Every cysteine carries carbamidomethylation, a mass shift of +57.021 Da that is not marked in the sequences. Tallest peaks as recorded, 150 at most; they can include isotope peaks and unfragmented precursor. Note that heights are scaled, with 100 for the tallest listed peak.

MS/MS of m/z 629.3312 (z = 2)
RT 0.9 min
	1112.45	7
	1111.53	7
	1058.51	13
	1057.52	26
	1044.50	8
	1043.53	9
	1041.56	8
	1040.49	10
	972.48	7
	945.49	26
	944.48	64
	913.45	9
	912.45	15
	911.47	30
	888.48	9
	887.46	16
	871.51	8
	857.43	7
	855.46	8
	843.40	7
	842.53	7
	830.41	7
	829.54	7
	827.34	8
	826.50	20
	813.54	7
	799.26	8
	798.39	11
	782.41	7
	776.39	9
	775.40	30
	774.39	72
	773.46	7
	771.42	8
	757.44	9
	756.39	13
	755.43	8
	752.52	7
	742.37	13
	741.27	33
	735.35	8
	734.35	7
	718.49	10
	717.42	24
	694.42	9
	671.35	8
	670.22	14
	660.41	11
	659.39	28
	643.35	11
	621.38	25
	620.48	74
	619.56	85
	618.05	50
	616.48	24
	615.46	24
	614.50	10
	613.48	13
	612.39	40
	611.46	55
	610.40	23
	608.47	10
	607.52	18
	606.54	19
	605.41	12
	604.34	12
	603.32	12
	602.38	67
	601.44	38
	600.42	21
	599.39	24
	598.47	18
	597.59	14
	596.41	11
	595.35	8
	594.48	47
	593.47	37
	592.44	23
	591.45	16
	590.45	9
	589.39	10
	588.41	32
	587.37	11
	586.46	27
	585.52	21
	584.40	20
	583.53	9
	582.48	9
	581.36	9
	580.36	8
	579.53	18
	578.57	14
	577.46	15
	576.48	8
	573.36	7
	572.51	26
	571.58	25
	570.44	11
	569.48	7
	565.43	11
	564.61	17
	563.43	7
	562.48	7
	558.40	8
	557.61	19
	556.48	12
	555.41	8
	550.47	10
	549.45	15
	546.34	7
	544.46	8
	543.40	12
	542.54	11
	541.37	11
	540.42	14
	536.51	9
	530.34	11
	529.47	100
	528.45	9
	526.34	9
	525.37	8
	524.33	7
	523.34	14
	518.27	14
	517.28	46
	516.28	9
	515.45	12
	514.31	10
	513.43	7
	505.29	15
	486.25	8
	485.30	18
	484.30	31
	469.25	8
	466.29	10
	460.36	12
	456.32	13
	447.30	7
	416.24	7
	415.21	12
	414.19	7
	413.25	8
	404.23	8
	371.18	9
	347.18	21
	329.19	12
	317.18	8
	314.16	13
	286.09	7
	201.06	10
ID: AELGLDAAGIEAK (0.99)
Modified residues: none | Elemental formula: C54H92N14O20 | Mass error: -10.6 ppm | Measured neutral mass: 1256.648 Da | Stretches of unproven order: A1-E2
Ions assigned:
201.06 b2
314.16 b3
329.19 y3-18
347.18 y3
371.18 b4
456.32 a5
460.36 y4
466.29 b5-18
484.30 b5
517.28 y5
518.27 y5 iso1
529.47 y11^2
588.41 y6
589.39 y6 iso1
599.39 b6
659.39 y7
660.41 y7 iso1
741.27 b8
742.37 b8 iso1
756.39 y8-18
774.39 y8
775.40 y8 iso1
798.39 b9
887.46 y9
888.48 y9 iso1
911.47 b10
912.45 b10 iso1
944.48 y10
945.49 y10 iso1
1040.49 b11
1041.56 b11 iso1
1057.52 y11
1058.51 y11 iso1
1111.53 b12

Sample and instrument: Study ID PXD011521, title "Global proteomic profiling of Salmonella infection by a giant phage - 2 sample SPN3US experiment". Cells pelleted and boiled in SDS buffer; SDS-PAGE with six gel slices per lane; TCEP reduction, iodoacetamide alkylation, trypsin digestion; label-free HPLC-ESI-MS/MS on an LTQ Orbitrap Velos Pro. The proteins underwent trypsin digestion. What were the spectra measured on? LTQ Orbitrap Velos. Low-resolution MS/MS; allow 0.5 m/z on fragment masses.